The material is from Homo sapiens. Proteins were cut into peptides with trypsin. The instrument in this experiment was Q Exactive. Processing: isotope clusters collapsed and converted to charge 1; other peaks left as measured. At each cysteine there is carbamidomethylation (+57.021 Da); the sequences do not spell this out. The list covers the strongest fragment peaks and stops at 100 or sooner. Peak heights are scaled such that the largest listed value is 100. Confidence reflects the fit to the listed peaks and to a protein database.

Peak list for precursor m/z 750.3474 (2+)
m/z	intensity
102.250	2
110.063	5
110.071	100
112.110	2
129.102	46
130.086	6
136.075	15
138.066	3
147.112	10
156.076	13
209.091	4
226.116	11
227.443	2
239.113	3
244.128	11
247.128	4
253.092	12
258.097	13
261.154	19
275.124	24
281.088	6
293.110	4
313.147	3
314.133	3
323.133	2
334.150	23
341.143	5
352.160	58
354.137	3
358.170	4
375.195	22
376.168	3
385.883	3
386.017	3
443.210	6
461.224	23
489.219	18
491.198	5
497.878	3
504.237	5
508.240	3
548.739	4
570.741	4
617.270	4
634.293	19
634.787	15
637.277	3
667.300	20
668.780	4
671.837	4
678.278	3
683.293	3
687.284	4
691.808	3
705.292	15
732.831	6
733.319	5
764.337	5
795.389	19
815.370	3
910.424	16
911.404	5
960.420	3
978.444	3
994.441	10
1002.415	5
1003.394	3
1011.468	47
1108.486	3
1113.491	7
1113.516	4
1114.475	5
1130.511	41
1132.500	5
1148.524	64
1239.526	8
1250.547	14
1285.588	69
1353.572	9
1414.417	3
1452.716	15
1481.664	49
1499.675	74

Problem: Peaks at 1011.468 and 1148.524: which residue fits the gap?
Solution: The gap equals 137.056 and corresponds to histidine (H), which has a residue mass of 137.059.

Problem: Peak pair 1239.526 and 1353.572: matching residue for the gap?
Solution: The residue matching the gap of 114.046 is asparagine (N), residue mass 114.043.

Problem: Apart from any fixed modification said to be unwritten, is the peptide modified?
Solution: No modification to report.

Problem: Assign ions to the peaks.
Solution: 110.071 -> imm. H | 1499.675 -> precursor | 1285.588 -> y10 | 1148.524 -> y9 | 352.160 -> b3 | 1011.468 -> y8 | 129.102 -> y1-18 | 1130.511 -> y9-18 | 275.124 -> int. HH | 334.150 -> b3-18 | 461.224 -> a4 | 375.195 -> y3 | 667.300 -> y5 | 634.293 -> y10-18^2 | 261.154 -> y2 | 795.389 -> y6 | 489.219 -> b4 | 910.424 -> y7 | 634.787 -> y10-17^2 | 136.075 -> imm. Y | 705.292 -> b6 | 253.092 -> int. DH | 244.128 -> y2-17 | 147.112 -> y1 | 994.441 -> y8-17 | 1353.572 -> b11 | 1239.526 -> b10 | 130.086 -> y1-17 | 504.237 -> y4 | 491.198 -> int. DHHT | 293.110 -> int. YE | 668.780 -> b11-17^2 | 687.284 -> b6-18 | 247.128 -> int. HH-28 | 358.170 -> y3-17 | 239.113 -> int. HT | 815.370 -> b7-18 | 978.444 -> b8-18 | 508.240 -> int. TDKY | 354.137 -> int. HTD | 691.808 -> y11-18^2 | 376.168 -> int. HHT

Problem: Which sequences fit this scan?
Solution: VDHHTDKYENNK
Estimated confidence: almost certain

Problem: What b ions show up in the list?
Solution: b3, b4, b6, b10 and b11.

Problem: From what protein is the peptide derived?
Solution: Coagulation factor XIII A chain (F13A1, P00488), residues 63 to 74.

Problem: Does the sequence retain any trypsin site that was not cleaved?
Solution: 1 missed: after K7.

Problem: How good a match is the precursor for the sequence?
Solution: We calculate m/z 750.3473, so the error is +0.1 ppm.